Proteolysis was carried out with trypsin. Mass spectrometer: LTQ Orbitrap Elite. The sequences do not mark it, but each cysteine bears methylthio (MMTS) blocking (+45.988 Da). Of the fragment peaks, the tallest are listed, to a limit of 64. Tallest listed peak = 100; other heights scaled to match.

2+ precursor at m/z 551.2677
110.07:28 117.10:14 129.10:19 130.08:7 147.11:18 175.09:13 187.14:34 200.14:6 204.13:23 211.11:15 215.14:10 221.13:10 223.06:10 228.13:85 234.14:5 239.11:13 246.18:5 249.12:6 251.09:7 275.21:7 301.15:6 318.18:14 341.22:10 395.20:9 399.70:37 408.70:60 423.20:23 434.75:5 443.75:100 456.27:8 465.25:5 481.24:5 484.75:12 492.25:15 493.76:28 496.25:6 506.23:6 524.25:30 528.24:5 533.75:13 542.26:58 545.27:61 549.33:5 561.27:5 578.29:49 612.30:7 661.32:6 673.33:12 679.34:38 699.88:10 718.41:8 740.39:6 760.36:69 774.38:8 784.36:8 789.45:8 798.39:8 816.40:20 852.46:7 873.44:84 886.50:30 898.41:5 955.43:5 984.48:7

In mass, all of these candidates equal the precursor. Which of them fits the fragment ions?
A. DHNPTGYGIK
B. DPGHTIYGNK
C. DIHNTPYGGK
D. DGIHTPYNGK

Option D. b and y ions that find a matching peak: 3 for A, 6 for B, 5 for C and 15 for D.

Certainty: firm
Assigned peaks:
110.07,imm. H
129.10,y1-H2O
147.11,y1
204.13,y2
301.15,y3-NH3
318.18,y3
395.20,a4
399.70,y7-H2O++
408.70,y7++
423.20,b4
465.25,y8++
481.24,y4
484.75,y9-H2O++
493.76,y9++
496.25,a5
506.23,b5-H2O
524.25,b5
542.26,p-H2O++
561.27,y5-NH3
578.29,y5
679.34,y6
784.36,b7
798.39,y7-H2O
816.40,y7
898.41,b8
955.43,b9